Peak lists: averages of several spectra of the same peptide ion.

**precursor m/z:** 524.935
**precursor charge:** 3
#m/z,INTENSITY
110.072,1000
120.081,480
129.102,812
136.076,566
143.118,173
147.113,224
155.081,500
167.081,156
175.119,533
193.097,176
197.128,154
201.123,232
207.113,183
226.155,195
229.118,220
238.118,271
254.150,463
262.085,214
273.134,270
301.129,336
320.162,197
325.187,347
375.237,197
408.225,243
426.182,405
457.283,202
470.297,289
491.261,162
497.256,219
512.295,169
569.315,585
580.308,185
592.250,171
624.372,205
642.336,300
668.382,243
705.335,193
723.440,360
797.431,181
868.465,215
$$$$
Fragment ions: 175.119: y1 | 375.237: y3 | 512.295: y4 | 569.315: y5 | 668.382: y6 | 797.431: y7 | 868.465: y8 | 301.129: b2 | 592.250: b5 | 705.335: b6 | 273.134: a2 | 201.123: int IS | 229.118: int EV | 110.072: imm(H) | 120.081: imm(F) | 136.076: imm(Y)
Possible sequences:
  HYFSGIAEVGHISR [99%]
Modifications: none
Calculated mass: 1571.7845 Da
Taxon: Escherichia coli

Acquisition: The analysed material came from Escherichia coli. How were the ions fragmented? By HCD.